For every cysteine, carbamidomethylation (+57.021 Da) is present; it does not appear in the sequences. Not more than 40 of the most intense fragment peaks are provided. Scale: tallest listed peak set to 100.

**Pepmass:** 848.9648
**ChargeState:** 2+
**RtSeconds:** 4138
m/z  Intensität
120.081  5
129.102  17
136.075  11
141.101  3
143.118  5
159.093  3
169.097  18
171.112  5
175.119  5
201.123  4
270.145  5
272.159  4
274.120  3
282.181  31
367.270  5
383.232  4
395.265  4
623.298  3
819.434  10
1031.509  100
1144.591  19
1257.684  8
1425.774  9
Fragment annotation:
m/z 175.119: y1
m/z 819.434: y8
m/z 1031.509: y10
m/z 1144.591: y11
m/z 1257.684: y12
m/z 1425.774: y14
m/z 171.112: b2
m/z 272.159: b3
m/z 143.118: a2
m/z 141.101: internal PA-CO
m/z 169.097: internal PA
m/z 201.123: internal VT
m/z 270.145: internal TPA
m/z 282.181: internal PAL
m/z 395.265: internal PALI
What it could be: {"AVTPALIPDNSVISGSR": 0.90}
PTMs: none
Theoretical neutral mass: 1695.9155 Da
Error: -0.3 ppm
Precursor neutral mass: 1695.915 Da

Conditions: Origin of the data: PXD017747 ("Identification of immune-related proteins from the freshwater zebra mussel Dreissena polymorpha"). Sample source (organism): Dreissena polymorpha. enzyme=trypsin. Acquisition was done on Q Exactive HF.